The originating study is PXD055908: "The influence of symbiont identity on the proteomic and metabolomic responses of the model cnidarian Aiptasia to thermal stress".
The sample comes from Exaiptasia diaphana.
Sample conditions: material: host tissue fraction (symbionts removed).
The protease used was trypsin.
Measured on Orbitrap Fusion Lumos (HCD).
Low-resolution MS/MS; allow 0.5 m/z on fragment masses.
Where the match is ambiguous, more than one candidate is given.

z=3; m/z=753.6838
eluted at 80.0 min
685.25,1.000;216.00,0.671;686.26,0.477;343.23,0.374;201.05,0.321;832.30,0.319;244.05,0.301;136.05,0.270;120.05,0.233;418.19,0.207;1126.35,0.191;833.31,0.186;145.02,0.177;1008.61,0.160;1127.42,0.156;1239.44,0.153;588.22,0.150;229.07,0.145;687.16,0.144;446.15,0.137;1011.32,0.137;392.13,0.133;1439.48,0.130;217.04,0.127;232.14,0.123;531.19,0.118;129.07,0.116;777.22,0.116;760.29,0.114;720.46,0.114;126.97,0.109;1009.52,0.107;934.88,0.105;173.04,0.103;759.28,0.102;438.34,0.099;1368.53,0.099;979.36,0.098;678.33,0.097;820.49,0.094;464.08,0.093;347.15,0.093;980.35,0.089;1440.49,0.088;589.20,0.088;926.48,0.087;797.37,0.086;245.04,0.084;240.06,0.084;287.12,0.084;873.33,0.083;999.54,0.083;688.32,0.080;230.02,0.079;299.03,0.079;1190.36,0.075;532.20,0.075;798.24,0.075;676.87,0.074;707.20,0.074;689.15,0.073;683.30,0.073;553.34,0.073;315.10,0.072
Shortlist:
* [+57.0215]-DAFDNSIAELDTLDEDKYK - possible
* D[+57.0215]AFDNSIAELDTLDEDKYK - unlikely
Protein match: 14-3-3 domain-containing protein (A0A913XGI1); Protein positions: 197-215; Taxon: Exaiptasia diaphana; Neutral mass: 2258.030 Da
Ions assigned (top candidate):
120.05 → immonium F
136.05 → immonium Y
173.04 → b1
216.00 → a2
244.05 → b2
446.15 → b8^2
553.34 → y4
685.25 → y11^2
707.20 → b6
720.46 → y12^2
777.22 → y13^2
797.37 → y6
820.49 → y14^2
934.88 → y16^2
999.54 → y17-18^2
1008.61 → y17^2
1011.32 → y8
1126.35 → y9
1127.42 → y9 13C
1239.44 → y10
1368.53 → y11
1439.48 → y12
1440.49 → y12 13C